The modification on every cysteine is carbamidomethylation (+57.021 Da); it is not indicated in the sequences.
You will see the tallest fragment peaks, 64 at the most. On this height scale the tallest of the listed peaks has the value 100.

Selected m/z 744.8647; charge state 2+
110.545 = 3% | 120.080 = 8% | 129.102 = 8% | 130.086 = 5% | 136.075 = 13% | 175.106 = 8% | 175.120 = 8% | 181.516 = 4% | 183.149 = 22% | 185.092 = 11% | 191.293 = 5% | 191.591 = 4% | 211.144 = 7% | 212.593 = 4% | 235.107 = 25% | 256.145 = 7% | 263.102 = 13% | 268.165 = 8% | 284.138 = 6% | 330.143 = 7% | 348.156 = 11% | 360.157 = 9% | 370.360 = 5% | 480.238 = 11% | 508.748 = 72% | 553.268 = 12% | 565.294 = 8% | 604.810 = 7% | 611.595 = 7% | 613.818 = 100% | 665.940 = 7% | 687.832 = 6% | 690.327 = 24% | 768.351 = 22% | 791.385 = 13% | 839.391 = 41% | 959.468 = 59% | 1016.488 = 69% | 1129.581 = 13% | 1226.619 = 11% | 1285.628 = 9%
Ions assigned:
ion	m/z
y1+ +R	175.120
y5+	553.268
y6+ +H	690.327
y7+ +T	791.385
y9+ +PA	959.468
y9++	480.238
y10+ +G	1016.488
y10++	508.748
y11+ +L	1129.581
y11++	565.294
y12+ +P	1226.619
y12++	613.818
b2+ +N[Deamidated]F	263.102
b3+ +P	360.157
y12-H2O++	604.810
a2+	235.107
internal PL-CO	183.149
internal PL	211.144
internal PLG	268.165
imm F	120.080
imm Y	136.075
Hits:
- N[Deamidated]FPLGPATHGGTYR (prob. 0.99)
Calculated monoisotopic mass: 1487.7157 Da
Precursor error: -0.6 ppm
Share of listed intensity explained: 74%
Organism: Homo sapiens
Precursor neutral mass: 1487.715 Da

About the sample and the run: The sample was taken from Homo sapiens. Frag. method: HCD.